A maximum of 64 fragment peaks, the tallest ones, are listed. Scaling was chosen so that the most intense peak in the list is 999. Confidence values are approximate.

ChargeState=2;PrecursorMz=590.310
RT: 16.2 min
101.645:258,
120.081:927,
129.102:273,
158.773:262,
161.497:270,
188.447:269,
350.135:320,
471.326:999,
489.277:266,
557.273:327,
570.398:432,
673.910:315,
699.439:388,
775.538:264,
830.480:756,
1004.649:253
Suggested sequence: SDFMEVPVKK 0.99
Mods: none
Calculated mass: 1178.6005 Da
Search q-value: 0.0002
Measured neutral mass: 1178.605 Da
Peaks accounted for: 120.081 F immonium; 129.102 y1-H2O; 350.135 b3; 471.326 y4; 489.277 y8^2+; 570.398 y5; 699.439 y6; 830.480 y7

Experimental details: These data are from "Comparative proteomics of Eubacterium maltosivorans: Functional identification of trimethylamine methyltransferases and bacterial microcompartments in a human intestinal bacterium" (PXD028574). Sample organism: Eubacterium maltosivorans. The sample: material: cells; medium: basal medium with 2.5 g/L peptone and 2.5 g/L yeast extract; time: late exponential phase. Proteins were digested with trypsin. Spectra were acquired by HCD fragmentation; the instrument was Orbitrap Exploris 480.